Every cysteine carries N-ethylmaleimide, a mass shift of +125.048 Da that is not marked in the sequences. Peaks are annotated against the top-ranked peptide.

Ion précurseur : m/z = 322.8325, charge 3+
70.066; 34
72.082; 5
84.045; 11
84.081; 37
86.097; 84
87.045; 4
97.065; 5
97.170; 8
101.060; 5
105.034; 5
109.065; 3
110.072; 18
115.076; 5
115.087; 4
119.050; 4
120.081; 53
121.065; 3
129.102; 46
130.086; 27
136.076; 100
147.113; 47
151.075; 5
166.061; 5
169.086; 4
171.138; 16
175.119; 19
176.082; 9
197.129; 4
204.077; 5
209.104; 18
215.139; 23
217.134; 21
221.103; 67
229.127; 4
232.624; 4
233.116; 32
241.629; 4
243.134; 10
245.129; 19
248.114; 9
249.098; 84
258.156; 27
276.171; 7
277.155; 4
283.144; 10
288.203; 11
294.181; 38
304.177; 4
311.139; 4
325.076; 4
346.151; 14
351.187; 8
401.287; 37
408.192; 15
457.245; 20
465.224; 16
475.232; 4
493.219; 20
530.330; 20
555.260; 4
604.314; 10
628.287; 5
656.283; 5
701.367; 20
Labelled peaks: y1 at 147.113, y2 at 294.181, y3 at 457.245, y3^2 at 229.127, y4 at 604.314, y5 at 701.367, y5^2 at 351.187, y1-H2O at 129.102, y1-NH3 at 130.086, y2-H2O at 276.171, y2-NH3 at 277.155, b2-H2O at 248.114, b2-NH3 at 249.098, b3-NH3 at 346.151, b4-NH3 at 493.219, b5-NH3 at 656.283, internal PF-CO at 217.134, internal PF at 245.129, internal FY-CO at 283.144, internal FY at 311.139, internal PFY at 408.192, internal PFYF at 555.260, immonium P at 70.066, immonium Q-NH3 at 84.045, immonium K-NH3 at 84.081, immonium H at 110.072, immonium F at 120.081, immonium Y at 136.076
First choice: QHPFYFK
Posterior probability: 99%
Competing matches: none close
Mods: none
Theoretical neutral mass: 965.4759 Da
Mass error: -0.3 ppm
Explained intensity: 59%
Cleavages seen: 5 of 6
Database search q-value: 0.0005
Protein match: N(Alpha)-acetyltransferase 15/16, isoform A (Naa15-16, Q9VWI2)
Location: 553-559
Protein's organism: Drosophila melanogaster
Residues whose order the peaks leave open: Q1-H2

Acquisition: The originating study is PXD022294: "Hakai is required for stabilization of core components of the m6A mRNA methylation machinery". The material is from Drosophila melanogaster. The peptides result from digestion with trypsin. Spectra were acquired by HCD fragmentation; the instrument was Q Exactive Plus.